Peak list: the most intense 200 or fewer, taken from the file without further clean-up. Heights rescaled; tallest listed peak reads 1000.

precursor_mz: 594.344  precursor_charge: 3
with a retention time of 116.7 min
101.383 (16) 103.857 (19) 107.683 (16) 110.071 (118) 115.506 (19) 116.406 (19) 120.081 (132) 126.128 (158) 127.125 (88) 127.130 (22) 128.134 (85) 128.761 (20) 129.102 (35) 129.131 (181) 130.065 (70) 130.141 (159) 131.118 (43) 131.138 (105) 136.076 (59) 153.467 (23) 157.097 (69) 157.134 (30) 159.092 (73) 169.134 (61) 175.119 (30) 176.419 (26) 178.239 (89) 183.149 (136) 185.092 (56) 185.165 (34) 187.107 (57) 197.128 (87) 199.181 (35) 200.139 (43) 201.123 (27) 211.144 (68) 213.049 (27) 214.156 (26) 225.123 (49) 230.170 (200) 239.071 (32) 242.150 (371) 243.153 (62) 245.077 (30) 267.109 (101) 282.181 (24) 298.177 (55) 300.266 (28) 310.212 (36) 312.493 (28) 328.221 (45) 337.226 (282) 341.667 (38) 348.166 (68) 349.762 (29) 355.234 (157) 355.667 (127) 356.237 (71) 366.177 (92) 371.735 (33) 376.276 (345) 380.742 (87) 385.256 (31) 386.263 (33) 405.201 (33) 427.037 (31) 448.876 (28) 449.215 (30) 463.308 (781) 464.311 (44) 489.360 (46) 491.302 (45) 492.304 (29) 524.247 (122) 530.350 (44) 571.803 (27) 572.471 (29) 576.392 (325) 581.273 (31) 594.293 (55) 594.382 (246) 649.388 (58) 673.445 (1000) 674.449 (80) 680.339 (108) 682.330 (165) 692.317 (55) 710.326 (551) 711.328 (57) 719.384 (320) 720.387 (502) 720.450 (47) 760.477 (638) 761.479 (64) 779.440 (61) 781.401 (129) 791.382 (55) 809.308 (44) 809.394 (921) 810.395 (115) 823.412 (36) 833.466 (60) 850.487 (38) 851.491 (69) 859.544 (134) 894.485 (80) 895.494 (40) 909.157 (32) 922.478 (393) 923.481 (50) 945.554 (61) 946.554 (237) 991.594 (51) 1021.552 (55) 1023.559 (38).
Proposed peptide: HEVTGWVLVSPLSK[+229.1629]
ID confidence: very high, 99%
Modified residues: a TMT 6/10/11-plex tag on K14; Formula: C80[13C]4H134N19[15N]O22; Calculated monoisotopic mass: 1780.0086 Da; Matched intensity: 67%; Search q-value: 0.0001; Protein: Insulin like growth factor binding protein 7 (IGFBP7, A0ABI7VZ35); Organism: Felis catus
Assignments: 673.45 [y_4], 809.39 [b_7], 463.31 [y_2], 760.48 [y_5], 710.33 [b_6], 922.48 [b_8], 376.28 [y_1], 576.39 [y_3], 337.23 [y_4++], 230.17 [cleaved tag], 129.13 [reporter ion], 682.33 [a_6], 130.14 [reporter ion], 126.13 [reporter ion], 183.15 [int. PL-CO], 859.54 [y_6], 781.40 [a_7], 355.67 [b_6++], 524.25 [b_5], 110.07 [Imm-H], 810.40 [b_7 iso1], 131.14 [reporter ion], 267.11 [b_2], 366.18 [b_3], 127.13 [reporter ion], 380.74 [y_5++], 128.13 [reporter ion], 894.49 [a_8], 674.45 [y_4 iso1], 159.09 [Imm-W], 157.10 [int. SP-CO], 348.17 [b_3-H2O], 211.14 [int. PL], 761.48 [y_5 iso1], 649.39 [y_10-NH3++], 187.11 [int. VS], 711.33 [b_6 iso1], 185.09 [int. SP], 298.18 [int. SPL], 1021.55 [b_9], 791.38 [b_7-H2O], 692.32 [b_6-H2O], 923.48 [b_8 iso1], 328.22 [y_4-H2O++], 464.31 [y_2 iso1], 895.49 [a_8 iso1], 405.20 [b_7++], 371.74 [y_5-H2O++], 449.22 [b_4-H2O], 201.12 [int. VT], 127.13 [reporter ion]

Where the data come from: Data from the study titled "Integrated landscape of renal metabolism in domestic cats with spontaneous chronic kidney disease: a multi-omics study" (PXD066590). The sample was prepared from Felis catus. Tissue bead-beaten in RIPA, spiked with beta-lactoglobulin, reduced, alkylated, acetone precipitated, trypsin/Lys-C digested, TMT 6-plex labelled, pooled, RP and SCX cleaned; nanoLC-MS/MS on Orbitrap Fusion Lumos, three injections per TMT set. Sample details: material: kidney medulla. Digestion of the proteins employed trypsin. The experiment used Orbitrap Fusion Lumos as its mass spectrometer.